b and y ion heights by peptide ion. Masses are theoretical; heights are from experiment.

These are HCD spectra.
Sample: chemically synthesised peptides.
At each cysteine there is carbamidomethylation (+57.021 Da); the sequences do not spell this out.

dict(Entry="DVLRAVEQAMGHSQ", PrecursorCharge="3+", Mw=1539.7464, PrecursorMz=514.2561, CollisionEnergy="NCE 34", ms2={
    147.0764: (93, "y1"),
    186.0873: (5, "y3²⁺"),
    215.1026: (44, "b2"),
    234.1084: (19, "y2"),
    242.6475: (5, "b4²⁺"),
    278.1661: (10, "b5²⁺"),
    280.1183: (9, "y5²⁺"),
    315.6368: (5, "y6²⁺"),
    328.1867: (4, "b3"),
    371.1674: (27, "y3"),
    392.2216: (5, "b7²⁺"),
    428.1888: (54, "y4"),
    456.2509: (6, "b8²⁺"),
    484.2878: (19, "b4"),
    491.7694: (6, "b9²⁺"),
    555.3250: (44, "b5"),
    559.2293: (65, "y5"),
    630.2664: (55, "y6"),
    654.3933: (77, "b6"),
    663.8328: (50, "y12²⁺"),
    758.3250: (7, "y7"),
    783.4359: (100, "b7"),
    911.4945: (29, "b8"),
    982.5316: (12, "b9")
})

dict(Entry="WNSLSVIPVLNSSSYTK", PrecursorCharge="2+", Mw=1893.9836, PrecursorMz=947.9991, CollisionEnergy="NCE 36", ms2={
    147.1128: (9, "y1"),
    248.1605: (19, "y2"),
    301.1295: (64, "b2"),
    388.1616: (43, "b3"),
    411.2238: (21, "y3"),
    498.2558: (25, "y4"),
    501.2456: (6, "b4"),
    548.2877: (1, "y10²⁺"),
    585.2878: (27, "y5"),
    588.2776: (4, "b5"),
    672.3199: (35, "y6"),
    687.3461: (6, "b6"),
    786.3629: (32, "y7"),
    800.4301: (2, "b7"),
    899.4469: (31, "y8"),
    998.5153: (5, "y9"),
    1095.5681: (100, "y10"),
    1208.6521: (17, "y11"),
    1307.7206: (4, "y12"),
    1394.7526: (7, "y13"),
    1594.8687: (2, "y15")
})

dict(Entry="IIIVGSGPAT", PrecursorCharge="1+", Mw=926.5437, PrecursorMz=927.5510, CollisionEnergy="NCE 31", ms2={
    227.1754: (100, "b2"),
    288.1554: (46, "y3"),
    340.2595: (64, "b3"),
    345.1768: (37, "y4"),
    489.2303: (36, "y6"),
    588.2988: (23, "y7")
})

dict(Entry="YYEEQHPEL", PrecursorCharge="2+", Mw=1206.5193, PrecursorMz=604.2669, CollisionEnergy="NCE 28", ms2={
    132.1019: (1, "y1"),
    327.1339: (27, "b2"),
    358.1973: (18, "y3"),
    456.1765: (6, "b3"),
    495.2562: (10, "y4"),
    522.7353: (5, "y8²⁺"),
    585.2191: (2, "b4"),
    623.3148: (9, "y5"),
    713.2777: (1, "b5"),
    752.3574: (21, "y6"),
    850.3366: (4, "b6"),
    881.4000: (100, "y7"),
    1044.4633: (34, "y8")
})

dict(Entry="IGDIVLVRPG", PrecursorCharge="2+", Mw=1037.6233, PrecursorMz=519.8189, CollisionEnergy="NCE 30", ms2={
    171.1128: (14, "b2"),
    173.0921: (10, "y2"),
    286.1397: (77, "b3"),
    329.1932: (18, "y3"),
    399.2238: (15, "b4"),
    428.2616: (34, "y4"),
    498.2922: (13, "b5"),
    541.3456: (77, "y5"),
    611.3763: (3, "b6"),
    640.4141: (100, "y6"),
    753.4981: (21, "y7"),
    866.5458: (6, "b8"),
    868.5251: (20, "y8"),
    925.5466: (44, "y9")
})

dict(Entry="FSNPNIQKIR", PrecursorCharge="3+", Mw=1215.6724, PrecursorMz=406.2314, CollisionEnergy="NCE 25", ms2={
    175.1190: (5, "y1"),
    235.1077: (10, "b2"),
    288.2030: (5, "y2"),
    349.1506: (1, "b3"),
    386.2454: (5, "y6²⁺"),
    416.2980: (6, "y3"),
    434.7718: (100, "y7²⁺"),
    491.7932: (39, "y8²⁺"),
    535.3093: (54, "y9²⁺"),
    544.3566: (10, "y4"),
    560.2463: (1, "b5"),
    657.4406: (5, "y5"),
    771.4835: (4, "y6"),
    868.5363: (8, "y7")
})

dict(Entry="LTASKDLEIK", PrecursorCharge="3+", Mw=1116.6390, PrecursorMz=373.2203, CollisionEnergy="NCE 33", ms2={
    147.1128: (100, "y1"),
    215.1390: (20, "b2"),
    251.1552: (1, "b5²⁺"),
    260.1969: (89, "y2"),
    308.6687: (1, "b6²⁺"),
    365.2107: (5, "b7²⁺"),
    373.2263: (15, "y6²⁺"),
    389.2395: (16, "y3"),
    416.7424: (35, "y7²⁺"),
    452.2609: (20, "y8²⁺"),
    502.3235: (27, "y4"),
    502.7848: (8, "y9²⁺"),
    616.3301: (9, "b6"),
    617.3505: (57, "y5"),
    729.4141: (2, "b7"),
    745.4454: (14, "y6"),
    832.4775: (32, "y7"),
    858.4567: (1, "b8"),
    903.5146: (4, "y8")
})

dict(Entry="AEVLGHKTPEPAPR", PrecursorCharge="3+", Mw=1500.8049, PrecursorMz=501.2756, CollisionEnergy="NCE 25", ms2={
    175.1190: (1, "y1"),
    201.0870: (71, "b2"),
    220.6344: (19, "y4²⁺"),
    272.1717: (3, "y2"),
    300.1554: (42, "b3"),
    333.6821: (41, "y6²⁺"),
    343.2088: (2, "y3"),
    384.2060: (7, "y7²⁺"),
    413.2395: (6, "b4"),
    418.7349: (16, "b8²⁺"),
    440.2616: (100, "y4"),
    448.2534: (6, "y8²⁺"),
    467.2613: (3, "b9²⁺"),
    470.2609: (2, "b5"),
    516.7829: (24, "y9²⁺"),
    531.7825: (43, "b10²⁺"),
    545.2936: (82, "y10²⁺"),
    569.3042: (5, "y5"),
    580.3090: (2, "b11²⁺"),
    601.8356: (87, "y11²⁺"),
    607.3198: (4, "b6"),
    615.8275: (2, "b12²⁺"),
    651.3699: (95, "y12²⁺"),
    666.3569: (38, "y6"),
    715.8912: (10, "y13²⁺"),
    735.4148: (9, "b7"),
    767.4046: (14, "y7"),
    836.4625: (18, "b8"),
    895.4996: (5, "y8"),
    1062.5579: (4, "b10")
})

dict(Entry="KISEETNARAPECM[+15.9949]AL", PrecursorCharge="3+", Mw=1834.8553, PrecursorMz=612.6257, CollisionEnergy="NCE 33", ms2={
    132.1019: (82, "y1"),
    203.1390: (60, "y2"),
    242.1863: (16, "b2"),
    294.1554: (1, "b5²⁺"),
    329.2183: (5, "b3"),
    344.6792: (4, "b6²⁺"),
    350.1744: (8, "y3"),
    401.7007: (1, "b7²⁺"),
    437.2193: (5, "b8²⁺"),
    458.2609: (6, "b4"),
    510.2051: (4, "y4"),
    515.2698: (16, "b9²⁺"),
    550.7884: (31, "b10²⁺"),
    587.3035: (11, "b5"),
    599.3148: (7, "b11²⁺"),
    663.8361: (100, "b12²⁺"),
    688.3512: (4, "b6"),
    743.8514: (71, "b13²⁺"),
    802.3941: (2, "b7"),
    817.3691: (31, "b14²⁺"),
    852.8876: (11, "b15²⁺"),
    854.3875: (2, "y15²⁺"),
    873.4312: (1, "b8"),
    1029.5323: (2, "b9"),
    1100.5695: (2, "b10")
})

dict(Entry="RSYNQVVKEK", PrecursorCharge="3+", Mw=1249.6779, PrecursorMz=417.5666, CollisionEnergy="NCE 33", ms2={
    147.1128: (32, "y1"),
    244.1404: (32, "b2"),
    252.1630: (4, "y4²⁺"),
    261.1270: (26, "b4²⁺"),
    276.1554: (55, "y2"),
    325.1562: (8, "b5²⁺"),
    404.2504: (45, "y3"),
    407.2037: (84, "b3"),
    424.2247: (17, "b7²⁺"),
    503.3188: (63, "y4"),
    521.2466: (100, "b4"),
    602.3872: (21, "y5"),
    649.3052: (81, "b5"),
    730.4457: (3, "y6"),
    748.3737: (11, "b6"),
    847.4421: (6, "b7")
})

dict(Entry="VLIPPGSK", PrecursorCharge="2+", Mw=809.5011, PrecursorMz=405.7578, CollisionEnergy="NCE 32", ms2={
    147.1128: (4, "y1"),
    213.1598: (42, "b2"),
    234.1448: (3, "y2"),
    243.1396: (7, "y5²⁺"),
    291.1663: (4, "y3"),
    388.2191: (31, "y4"),
    485.2718: (100, "y5"),
    598.3559: (21, "y6"),
    711.4399: (3, "y7")
})

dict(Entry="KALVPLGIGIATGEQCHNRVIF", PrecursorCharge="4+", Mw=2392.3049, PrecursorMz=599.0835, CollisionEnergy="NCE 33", ms2={
    166.0863: (18, "y1"),
    200.1394: (2, "b2"),
    255.1759: (8, "b5²⁺"),
    279.1703: (6, "y2"),
    311.7180: (4, "b6²⁺"),
    313.2234: (7, "b3"),
    340.2287: (11, "b7²⁺"),
    396.7707: (4, "b8²⁺"),
    412.2918: (56, "b4"),
    425.2815: (11, "b9²⁺"),
    454.2191: (2, "y11³⁺"),
    473.2398: (1, "y7²⁺"),
    509.3446: (18, "b5"),
    534.3398: (6, "y4"),
    537.2691: (4, "y8²⁺"),
    601.7904: (4, "y9²⁺"),
    622.4286: (10, "b6"),
    630.3011: (28, "y10²⁺"),
    679.4501: (100, "b7"),
    680.8250: (47, "y11²⁺"),
    694.3702: (2, "y19³⁺"),
    716.3435: (73, "y12²⁺"),
    772.8856: (13, "y13²⁺"),
    785.4417: (10, "y6"),
    792.5342: (13, "b8"),
    801.3963: (38, "y14²⁺"),
    849.5557: (33, "b9"),
    857.9383: (2, "y15²⁺"),
    886.4490: (5, "y16²⁺"),
    945.4724: (8, "y7"),
    962.6397: (3, "b10"),
    1073.5309: (4, "y8"),
    1259.5950: (3, "y10")
})

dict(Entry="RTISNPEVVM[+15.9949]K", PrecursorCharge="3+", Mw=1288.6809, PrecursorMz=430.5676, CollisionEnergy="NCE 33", ms2={
    147.1128: (18, "y1"),
    258.1561: (9, "b2"),
    294.1482: (27, "y2"),
    359.6938: (27, "y6²⁺"),
    371.2401: (21, "b3"),
    393.2166: (20, "y3"),
    458.2722: (25, "b4"),
    492.2850: (23, "y4"),
    572.3151: (100, "b5"),
    621.3276: (15, "y5"),
    718.3804: (10, "y6"),
    798.4105: (6, "b7")
})